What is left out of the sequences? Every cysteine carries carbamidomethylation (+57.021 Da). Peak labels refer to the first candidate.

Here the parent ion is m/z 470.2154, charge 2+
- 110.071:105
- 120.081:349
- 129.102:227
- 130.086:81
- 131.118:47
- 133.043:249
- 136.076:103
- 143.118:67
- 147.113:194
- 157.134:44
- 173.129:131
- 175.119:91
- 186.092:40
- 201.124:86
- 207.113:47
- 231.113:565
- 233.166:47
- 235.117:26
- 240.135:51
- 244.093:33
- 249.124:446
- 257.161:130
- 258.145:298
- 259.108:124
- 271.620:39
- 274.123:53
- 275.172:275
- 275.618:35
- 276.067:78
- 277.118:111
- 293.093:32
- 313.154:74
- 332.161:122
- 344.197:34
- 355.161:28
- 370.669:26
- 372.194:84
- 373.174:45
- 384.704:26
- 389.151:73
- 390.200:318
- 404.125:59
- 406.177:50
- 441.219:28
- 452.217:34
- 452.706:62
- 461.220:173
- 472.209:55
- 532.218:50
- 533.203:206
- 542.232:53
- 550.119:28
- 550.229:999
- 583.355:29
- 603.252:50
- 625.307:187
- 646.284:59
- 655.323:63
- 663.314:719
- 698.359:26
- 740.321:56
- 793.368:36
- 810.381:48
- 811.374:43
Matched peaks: 147.113 (y1) | 275.172 (y2) | 275.618 (y4(2+)) | 663.314 (y5) | 332.161 (y5(2+)) | 810.381 (y6) | 277.118 (b2) | 390.200 (b3) | 550.229 (b4) | 129.102 (y1-H2O) | 130.086 (y1-NH3) | 257.161 (y2-H2O) | 258.145 (y2-NH3) | 373.174 (y3-NH3) | 533.203 (y4-NH3) | 646.284 (y5-NH3) | 259.108 (b2-H2O) | 372.194 (b3-H2O) | 532.218 (b4-H2O) | 249.124 (a2) | 244.093 (internal DQ) | 274.123 (internal LC) | 276.067 (internal CD) | 389.151 (internal LCD) | 404.125 (internal CDQ) | 120.081 (imm F) | 133.043 (imm C(cam))
Sequences that fit:
1) EFLCDQK, 99%
Modifications: only the fixed ones
Chemical formula: C40H62N10O14S
Monoisotopic mass: 938.4168 Da
Mass error: -0.6 ppm
Explained intensity: 67%
Backbone bonds with an ion: 6 of 6
Organism: Mus musculus
Order not fixed by the main ion series: none

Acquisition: Sample source (organism): Mus musculus. Recorded for this sample: material: primary myoblasts; genotype: floxed control (Tnf flox); time: 2 days differentiation; extract: cytoplasmic protein fraction. Proteins were cut into peptides with trypsin. Acquired on Orbitrap Exploris 480 with HCD.